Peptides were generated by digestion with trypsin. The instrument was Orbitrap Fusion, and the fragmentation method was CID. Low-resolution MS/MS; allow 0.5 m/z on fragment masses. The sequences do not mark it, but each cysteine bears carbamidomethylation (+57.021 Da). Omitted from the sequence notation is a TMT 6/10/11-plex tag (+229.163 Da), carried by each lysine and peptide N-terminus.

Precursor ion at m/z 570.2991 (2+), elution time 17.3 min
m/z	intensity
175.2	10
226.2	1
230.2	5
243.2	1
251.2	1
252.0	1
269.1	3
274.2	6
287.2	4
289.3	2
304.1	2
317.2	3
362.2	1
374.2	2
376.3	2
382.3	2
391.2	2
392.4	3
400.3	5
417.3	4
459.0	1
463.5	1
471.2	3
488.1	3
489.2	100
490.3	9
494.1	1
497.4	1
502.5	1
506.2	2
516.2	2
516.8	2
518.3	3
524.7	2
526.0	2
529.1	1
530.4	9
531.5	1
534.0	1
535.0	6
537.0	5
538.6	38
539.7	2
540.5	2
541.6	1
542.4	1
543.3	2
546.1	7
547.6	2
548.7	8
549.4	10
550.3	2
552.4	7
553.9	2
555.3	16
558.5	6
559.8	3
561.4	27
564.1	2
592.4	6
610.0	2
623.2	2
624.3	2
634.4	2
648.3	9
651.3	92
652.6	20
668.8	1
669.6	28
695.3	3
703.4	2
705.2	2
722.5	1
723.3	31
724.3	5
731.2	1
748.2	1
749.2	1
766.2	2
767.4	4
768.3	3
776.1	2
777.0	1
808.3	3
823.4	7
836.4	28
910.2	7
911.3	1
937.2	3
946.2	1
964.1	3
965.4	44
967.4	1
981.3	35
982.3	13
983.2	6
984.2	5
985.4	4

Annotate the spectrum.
[(175.2, "y1"), (287.2, "y2-NH3"), (317.2, "b1"), (417.3, "y3"), (489.2, "b3"), (490.3, "b3 iso1"), (561.4, "p-H2O^2+"), (651.3, "y5"), (723.3, "b5"), (724.3, "b5 iso1"), (823.4, "y7"), (836.4, "b6"), (965.4, "b7")]

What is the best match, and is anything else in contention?
SGDYALER (confidence 99%)

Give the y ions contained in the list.
y1, y3, y5 and y7.

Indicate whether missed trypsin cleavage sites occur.
None present.

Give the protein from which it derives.
Sarcosine dehydrogenase, mitochondrial (SARDH, Q9UL12), residues 885 to 892.

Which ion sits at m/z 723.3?
For m/z 723.3, the assignment is b5: the first 5 residues (SGDYA), charge 1+.